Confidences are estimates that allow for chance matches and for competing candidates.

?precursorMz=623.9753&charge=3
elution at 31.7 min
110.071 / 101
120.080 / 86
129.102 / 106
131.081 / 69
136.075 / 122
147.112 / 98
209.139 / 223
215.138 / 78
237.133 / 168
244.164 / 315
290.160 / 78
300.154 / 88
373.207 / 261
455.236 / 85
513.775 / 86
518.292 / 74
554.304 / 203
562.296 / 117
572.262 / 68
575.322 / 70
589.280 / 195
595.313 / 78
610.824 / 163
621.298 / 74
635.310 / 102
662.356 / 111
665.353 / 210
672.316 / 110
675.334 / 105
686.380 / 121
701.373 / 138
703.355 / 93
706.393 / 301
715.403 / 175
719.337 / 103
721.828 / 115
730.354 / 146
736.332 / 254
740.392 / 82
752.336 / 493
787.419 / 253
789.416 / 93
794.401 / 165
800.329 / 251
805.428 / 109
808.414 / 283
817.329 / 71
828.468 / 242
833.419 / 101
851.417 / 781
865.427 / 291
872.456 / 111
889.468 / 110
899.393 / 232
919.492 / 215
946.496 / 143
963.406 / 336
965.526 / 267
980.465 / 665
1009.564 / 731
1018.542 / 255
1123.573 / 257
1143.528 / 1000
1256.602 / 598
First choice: SAVGLGELYEGEFNKEK
Probability: 99%
Formula: C83H128N20O29; Precursor mass error: -6.2 ppm; Cleavages seen: 9 of 16; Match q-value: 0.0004; From protein: Uncharacterized protein (PPAR00522_LOCUS18757, A0A7S0VDG6); Protein positions: 219-235; Neutral mass: 1868.904 Da
Assignments: 120.080 Imm-F | 129.102 y1-H2O | 131.081 a2 | 136.075 Imm-Y | 147.112 y1 | 300.154 int(LGE) | 518.292 y4 | 572.262 y9²⁺ | 665.353 y5 | 721.828 y12²⁺ | 794.401 y6 | 833.419 y7-H2O | 851.417 y7 | 872.456 b9-H2O | 980.465 y8 | 1143.528 y9 | 1256.602 y10
Another precursor seems to contribute: HVAFVFSTLPK, 2+, precursor 623.35. Ions: 237.133 b2 | 244.164 y2 | 455.236 b4 | 554.304 b5 | 701.373 b6 | 1009.564 y9

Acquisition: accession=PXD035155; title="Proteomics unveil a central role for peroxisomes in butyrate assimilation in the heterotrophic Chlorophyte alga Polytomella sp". Organism(s): Polytomella sp. SAG 198.80. The sample: strain: SAG 198.80; material: cells; medium: HAP medium with acetate (1 gC/L); time: exponential growth phase. The enzyme used for digestion was trypsin. Source instrument: Q Exactive HF.